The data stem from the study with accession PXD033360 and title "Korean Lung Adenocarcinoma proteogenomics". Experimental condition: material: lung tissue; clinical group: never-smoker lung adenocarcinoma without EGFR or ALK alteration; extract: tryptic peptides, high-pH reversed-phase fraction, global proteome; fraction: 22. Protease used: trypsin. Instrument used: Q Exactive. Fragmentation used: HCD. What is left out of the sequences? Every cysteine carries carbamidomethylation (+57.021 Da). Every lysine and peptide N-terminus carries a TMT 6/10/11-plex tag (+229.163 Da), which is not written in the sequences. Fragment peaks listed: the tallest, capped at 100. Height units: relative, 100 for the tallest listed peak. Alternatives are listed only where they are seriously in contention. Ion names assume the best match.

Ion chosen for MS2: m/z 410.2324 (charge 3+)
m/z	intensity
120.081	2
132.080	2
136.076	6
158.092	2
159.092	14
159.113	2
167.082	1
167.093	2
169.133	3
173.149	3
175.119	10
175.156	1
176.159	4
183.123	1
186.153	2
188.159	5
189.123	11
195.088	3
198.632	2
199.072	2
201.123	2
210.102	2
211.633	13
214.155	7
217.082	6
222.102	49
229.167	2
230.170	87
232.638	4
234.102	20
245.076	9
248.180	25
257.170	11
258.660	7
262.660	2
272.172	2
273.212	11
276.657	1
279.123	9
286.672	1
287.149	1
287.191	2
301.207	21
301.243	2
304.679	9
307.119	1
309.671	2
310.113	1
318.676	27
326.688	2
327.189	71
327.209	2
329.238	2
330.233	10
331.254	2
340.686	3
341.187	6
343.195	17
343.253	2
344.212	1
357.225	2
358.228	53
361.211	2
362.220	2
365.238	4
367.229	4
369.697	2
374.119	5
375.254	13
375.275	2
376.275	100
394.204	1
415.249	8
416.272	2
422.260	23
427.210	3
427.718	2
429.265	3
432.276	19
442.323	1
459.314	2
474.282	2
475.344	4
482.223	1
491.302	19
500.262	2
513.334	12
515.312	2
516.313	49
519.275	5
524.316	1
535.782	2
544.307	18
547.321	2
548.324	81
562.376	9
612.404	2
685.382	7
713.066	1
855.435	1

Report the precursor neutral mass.
Subtract 1.00728 from the m/z and multiply the result by 3: 1227.675 Da.

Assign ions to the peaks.
m/z 159.092: imm W
m/z 167.093: int(HG-CO)
m/z 195.088: int(HG)
m/z 230.170: tag ion
m/z 273.212: a1
m/z 301.207: b1
m/z 310.113: int(HGD)
m/z 330.233: a2
m/z 341.187: b4++
m/z 343.195: y4++
m/z 358.228: b2
m/z 369.697: b5++
m/z 376.275: y1
m/z 427.210: b6++
m/z 427.718: y5-NH3++
m/z 491.302: y2
m/z 516.313: a3
m/z 544.307: b3
m/z 548.324: y3
m/z 685.382: y4

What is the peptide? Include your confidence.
{"AGWHGDK": "99%"}

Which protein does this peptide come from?
Integrin beta-like protein 1 (ITGBL1, O95965), residues 209 to 215.

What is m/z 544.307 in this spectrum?
m/z 544.307, ion b3, the first 3 residues (AGW), charge 1+.